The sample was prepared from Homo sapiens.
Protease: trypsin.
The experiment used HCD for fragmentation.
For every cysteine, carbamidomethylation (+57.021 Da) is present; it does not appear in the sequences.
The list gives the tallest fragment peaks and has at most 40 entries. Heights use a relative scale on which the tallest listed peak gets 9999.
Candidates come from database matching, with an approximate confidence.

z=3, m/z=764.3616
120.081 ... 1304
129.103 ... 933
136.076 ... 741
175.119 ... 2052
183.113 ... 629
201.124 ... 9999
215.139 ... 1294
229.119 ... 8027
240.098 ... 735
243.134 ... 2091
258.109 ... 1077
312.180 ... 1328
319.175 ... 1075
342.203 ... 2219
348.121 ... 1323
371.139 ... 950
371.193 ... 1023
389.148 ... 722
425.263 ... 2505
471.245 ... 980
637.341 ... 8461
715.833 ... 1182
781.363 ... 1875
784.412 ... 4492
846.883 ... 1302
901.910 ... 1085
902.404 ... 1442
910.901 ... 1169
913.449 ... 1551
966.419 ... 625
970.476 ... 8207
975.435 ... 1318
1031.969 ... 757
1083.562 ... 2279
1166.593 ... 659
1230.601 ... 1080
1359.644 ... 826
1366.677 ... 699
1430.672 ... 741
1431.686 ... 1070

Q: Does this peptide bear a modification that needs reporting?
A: Yes, specifically oxidation on M10.

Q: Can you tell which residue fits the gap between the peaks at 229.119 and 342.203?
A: The separation is 113.084, consistent with leucine or isoleucine (L/I) at residue mass 113.084.

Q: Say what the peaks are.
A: 201.124 -> a2, 637.341 -> y5, 970.476 -> y8, 229.119 -> b2, 784.412 -> y6, 425.263 -> y3, 1083.562 -> y9, 342.203 -> b3, 243.134 -> LE internal, 175.119 -> y1, 781.363 -> y13^2+, 913.449 -> y7, 902.404 -> y15-17^2+, 312.180 -> y2, 348.121 -> AEM(ox) internal, 975.435 -> y16^2+, 120.081 -> immonium F, 846.883 -> y14^2+, 215.139 -> LE-28 internal, 715.833 -> y12^2+, 910.901 -> y15^2+, 901.910 -> y15-18^2+, 1230.601 -> y10, 258.109 -> EQ internal, 319.175 -> y5^2+, 1431.686 -> y12 isotope, 371.193 -> LEQ internal, 471.245 -> b4, 371.139 -> EQM-18 internal, 1359.644 -> y11, 1031.969 -> y17^2+, 1430.672 -> y12, 240.098 -> EQ-18 internal, 389.148 -> EQM internal, 1366.677 -> y12-64, 1166.593 -> y10-64, 966.419 -> y16-18^2+

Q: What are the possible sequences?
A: DLLEQMMAEM(ox)IGEFPDLHR
P(correct): 90%

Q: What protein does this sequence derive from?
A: TraB domain-containing protein (TRABD, Q9H4I3), residues 235 to 253.

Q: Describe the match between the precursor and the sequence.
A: The calculated value is m/z 764.3550, and the resulting error is +8.6 ppm.

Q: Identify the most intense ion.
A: m/z 201.124 corresponds to a2, i.e. the first 2 residues (DL), charge 1+, minus CO.

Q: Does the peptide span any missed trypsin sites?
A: The peptide contains none.